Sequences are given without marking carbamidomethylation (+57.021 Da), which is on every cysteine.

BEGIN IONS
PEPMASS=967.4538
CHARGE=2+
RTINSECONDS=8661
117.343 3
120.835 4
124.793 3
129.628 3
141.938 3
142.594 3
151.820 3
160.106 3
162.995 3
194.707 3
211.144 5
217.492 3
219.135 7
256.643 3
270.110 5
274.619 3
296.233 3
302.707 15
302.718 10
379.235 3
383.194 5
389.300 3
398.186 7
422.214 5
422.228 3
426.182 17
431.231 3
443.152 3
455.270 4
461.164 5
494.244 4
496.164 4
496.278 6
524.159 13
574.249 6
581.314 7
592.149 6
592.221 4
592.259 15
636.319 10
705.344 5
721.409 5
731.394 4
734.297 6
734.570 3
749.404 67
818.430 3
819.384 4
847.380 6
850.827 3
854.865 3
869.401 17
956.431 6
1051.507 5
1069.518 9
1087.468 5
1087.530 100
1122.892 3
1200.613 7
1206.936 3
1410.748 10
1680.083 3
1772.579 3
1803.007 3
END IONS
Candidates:
  MGS(+79.97)PAPLLPGDLLGGGSDSI - 0.90
Chemical formula: C80H133N20O31PS
Monoisotopic mass: 1932.8904 Da
Error: +1.4 ppm
Share of listed intensity explained: 62%
Backbone bonds with an ion: 7 of 19
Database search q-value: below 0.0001
Protein match: Trinucleotide repeat-containing gene 6B protein (TNRC6B, Q9UPQ9)
Position in protein: 1814-1833
Measured neutral mass: 1932.893 Da
Order taken from the database: M1-A5, P6-L7, P9-D11, G14-D18, S19-I20
Fragment matches: 219.14 [y2], 592.26 [y7], 705.34 [y8], 818.43 [y9], 1087.53 [y12], 1200.61 [y13], 1410.75 [y15], 524.16 [b5], 734.30 [b7], 847.38 [b8], 574.25 [y7-H2O], 1069.52 [y12-H2O], 426.18 [b5-H3PO4], 636.32 [b7-H3PO4], 749.40 [b8-H3PO4], 496.16 [a5], 819.38 [a8], 211.14 [internal PL], 270.11 [internal PGD], 379.24 [internal PAPL], 383.19 [internal LPGD], 496.28 [internal PGDLL]

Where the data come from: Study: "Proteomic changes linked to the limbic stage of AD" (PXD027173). Sampled organism(s): Homo sapiens. Recorded for this sample: material: brain tissue, perirhinal cortex; clinical group: Alzheimer's disease (Braak stage III-IV); extract: Fe(III)-IMAC phosphopeptide enrichment. The sample was digested using trypsin. The instrument was Q Exactive HF, and the fragmentation method was HCD.